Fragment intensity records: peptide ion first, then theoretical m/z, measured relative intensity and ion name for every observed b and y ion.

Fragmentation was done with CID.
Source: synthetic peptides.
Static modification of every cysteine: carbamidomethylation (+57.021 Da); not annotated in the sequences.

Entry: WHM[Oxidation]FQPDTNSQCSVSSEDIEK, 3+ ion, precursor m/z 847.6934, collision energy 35
276.155 (4) y2
317.158 (1) y5(2+)
324.146 (3) b2
389.239 (4) y3
404.190 (1) y7(2+)
422.184 (100) b6(2+)
471.181 (4) b3
497.240 (4) y9(2+)
504.266 (10) y4
530.221 (4) b8(2+)
577.256 (7) y10(2+)
587.243 (8) b9(2+)
618.249 (7) b4
630.759 (7) b10(2+)
633.309 (15) y5
641.285 (4) y11(2+)
694.788 (8) b11(2+)
720.341 (23) y6
741.822 (10) y13(2+)
746.308 (56) b5
774.803 (24) b12(2+)
792.346 (15) y14(2+)
807.373 (92) y7
818.319 (20) b13(2+)
867.854 (20) b14(2+)
898.386 (89) y16(2+)
906.441 (15) y8
911.370 (6) b15(2+)
958.388 (8) b7
962.415 (4) y17(2+)
993.474 (27) y9
1019.407 (10) b17(2+)
1059.435 (8) b8
1076.920 (3) b18(2+)
1109.467 (3) y19(2+)
1133.462 (9) b19(2+)
1153.504 (30) y10
1173.478 (5) b9
1260.510 (3) b10
1281.563 (4) y11
1368.595 (1) y12
1388.569 (5) b11
1482.638 (1) y13
1548.599 (3) b12
1635.631 (1) b13

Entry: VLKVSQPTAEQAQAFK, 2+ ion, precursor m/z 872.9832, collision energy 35
294.181 (2) y2
341.255 (4) b3
365.218 (3) y3
427.261 (1) b8(2+)
440.323 (16) b4
446.730 (1) y8(2+)
493.277 (3) y4
497.254 (1) y9(2+)
527.301 (5) b10(2+)
527.355 (5) b5
545.780 (1) y10(2+)
564.314 (4) y5
591.330 (1) b11(2+)
626.848 (1) b12(2+)
653.325 (1) y12(2+)
655.414 (30) b6
690.878 (1) b13(2+)
692.373 (7) y6
702.859 (1) y13(2+)
726.396 (3) b14(2+)
752.466 (4) b7
766.907 (37) y14(2+)
799.930 (2) b15(2+)
821.415 (5) y7
823.449 (4) y15(2+)
853.514 (3) b8
892.452 (5) y8
924.551 (2) b9
993.500 (3) y9
1053.594 (3) b10
1090.553 (100) y10
1181.652 (2) b11
1218.611 (8) y11
1252.690 (3) b12
1305.643 (43) y12
1380.748 (3) b13
1404.712 (19) y13
1451.785 (3) b14
1532.807 (1) y14
1598.854 (3) b15

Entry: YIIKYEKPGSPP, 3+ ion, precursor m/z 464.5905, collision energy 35
213.123 (10) y2
277.155 (16) b2
291.666 (1) y6(2+)
300.155 (2) y3
341.202 (1) b5(2+)
357.177 (1) y4
390.239 (4) b3
405.723 (3) b6(2+)
454.230 (4) y5
469.771 (1) b7(2+)
501.766 (6) y9(2+)
518.297 (2) b8(2+)
518.334 (2) b4
558.308 (100) y10(2+)
582.325 (5) y6
590.324 (11) b10(2+)
614.850 (12) y11(2+)
638.850 (22) b11(2+)
681.397 (1) b5
711.367 (2) y7
810.440 (5) b6
874.430 (6) y8
938.535 (1) b7
1002.525 (1) y9
1035.587 (1) b8
1092.609 (1) b9

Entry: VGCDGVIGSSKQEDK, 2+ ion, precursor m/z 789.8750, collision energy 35
262.140 (4) y2
317.128 (4) b3
391.182 (2) y3
411.204 (1) y7(2+)
432.155 (23) b4
489.176 (7) b5
496.256 (3) y9(2+)
519.241 (6) y4
530.758 (1) b11(2+)
574.301 (16) y11(2+)
588.245 (17) b6
594.788 (1) b12(2+)
631.815 (4) y12(2+)
647.336 (4) y5
659.309 (2) b13(2+)
701.329 (16) b7
711.830 (18) y13(2+)
716.822 (10) b14(2+)
734.368 (12) y6
740.341 (23) y14(2+)
758.350 (5) b8
821.400 (13) y7
845.382 (6) b9
878.421 (100) y8
932.414 (2) b10
991.505 (79) y9
1060.509 (6) b11
1090.574 (8) y10
1147.595 (51) y11
1188.568 (7) b12
1262.622 (10) y12
1317.610 (16) b13
1422.653 (1) y13
1432.637 (13) b14
1479.674 (1) y14